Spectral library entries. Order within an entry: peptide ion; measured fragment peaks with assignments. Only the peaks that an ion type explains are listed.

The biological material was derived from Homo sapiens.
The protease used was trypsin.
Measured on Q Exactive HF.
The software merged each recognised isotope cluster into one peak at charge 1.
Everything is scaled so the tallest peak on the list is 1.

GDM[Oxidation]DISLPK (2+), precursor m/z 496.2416
145.060/0.06 = a2
147.113/0.14 = y1
173.055/0.07 = b2
173.128/0.02 = internal IS-CO
201.123/0.06 = internal IS
211.144/0.01 = internal LP
226.155/0.17 = y2-H2O
229.118/0.04 = internal DI
244.165/1.00 = y2
256.092/0.05 = b3-CH4SO
263.069/0.15 = internal DM[Oxidation]
298.139/0.05 = internal DIS-H2O
302.081/0.04 = b3-H2O
316.149/0.05 = internal DIS
320.091/0.04 = b3
357.249/0.06 = y3
371.119/0.02 = b4-CH4SO
376.153/0.06 = internal M[Oxidation]DI
378.096/0.04 = internal DM[Oxidation]D
401.704/0.03 = y7-NH3++
417.107/0.05 = b4-H2O
435.115/0.06 = b4
444.281/0.24 = y4
463.185/0.02 = internal M[Oxidation]DIS
464.242/0.02 = p-CH4SO++
557.367/0.13 = y5
635.235/0.02 = b6
672.393/0.22 = y6
684.318/0.03 = b7-CH4SO
755.431/0.12 = y7-CH4SO
819.428/0.04 = y7
991.478/0.18 = p
Estimated probability: 99%

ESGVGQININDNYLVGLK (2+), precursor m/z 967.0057
147.113/0.50 = y1
157.097/0.21 = internal GV
186.087/0.34 = internal GQ
199.071/0.17 = b2-H2O
228.134/0.30 = internal IN
256.091/0.21 = b3-H2O
274.103/0.29 = b3
317.220/0.71 = y3
355.161/0.32 = b4-H2O
373.172/0.26 = b4
412.181/0.36 = b5-H2O
416.285/0.26 = y4
529.373/0.32 = y5
540.239/0.20 = b6-H2O
653.317/0.25 = b7-H2O
806.476/0.24 = y7
1035.531/0.62 = y9
1148.625/0.22 = y10
1245.650/0.22 = y11-NH3
1262.663/1.00 = y11
1375.766/0.36 = y12
Estimated probability: 99%

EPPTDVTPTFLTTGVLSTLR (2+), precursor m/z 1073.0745
175.119/0.12 = y1
199.107/0.22 = a2
201.124/0.05 = internal VT
209.093/0.12 = b2-H2O
296.125/0.19 = internal PTD-H2O
306.144/0.06 = b3-H2O
314.134/0.52 = internal PTD
389.252/0.05 = y3
411.188/0.09 = internal PPTD
413.204/0.10 = internal PTDV
476.281/0.05 = y4
510.252/0.05 = internal PPTDV
514.251/0.07 = internal PTDVT
522.218/0.21 = b5-H2O
639.299/0.08 = b6
722.328/0.09 = b7-H2O
846.500/0.10 = y8
947.541/0.19 = y9
1060.627/0.23 = y10
1207.711/0.09 = y11
1405.803/1.00 = y13
1506.845/0.46 = y14
1605.913/0.08 = y15
1919.016/0.23 = y18
2016.087/0.24 = y19
Estimated probability: 99%

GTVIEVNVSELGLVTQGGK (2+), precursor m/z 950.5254
147.113/0.15 = y1
173.128/0.19 = internal TV-CO
183.112/0.19 = internal TV-H2O
187.108/0.11 = y2-NH3
201.123/0.21 = internal TV
214.117/0.14 = internal VN
215.139/0.43 = internal IE-CO
240.134/0.82 = b3-H2O
243.134/0.24 = internal IE
258.143/0.38 = b3
261.155/0.37 = y3
343.160/0.11 = internal EVN
371.229/0.14 = b4
372.185/0.20 = y4-NH3
387.186/0.19 = internal SELG
389.214/0.16 = y4
472.272/0.12 = a5
482.259/0.19 = b5-H2O
490.262/0.86 = y5
500.269/0.23 = b5
581.324/0.15 = b6-H2O
589.331/0.42 = y6
696.348/0.18 = b7-NH3
702.406/0.09 = y7
759.431/0.66 = y8
812.444/0.15 = b8
872.518/0.34 = y9
1001.548/0.18 = y10
1088.586/1.00 = y11
1187.665/0.33 = y12
1301.698/0.34 = y13
1400.758/0.18 = y14
1529.792/0.19 = y15
Estimated probability: 99%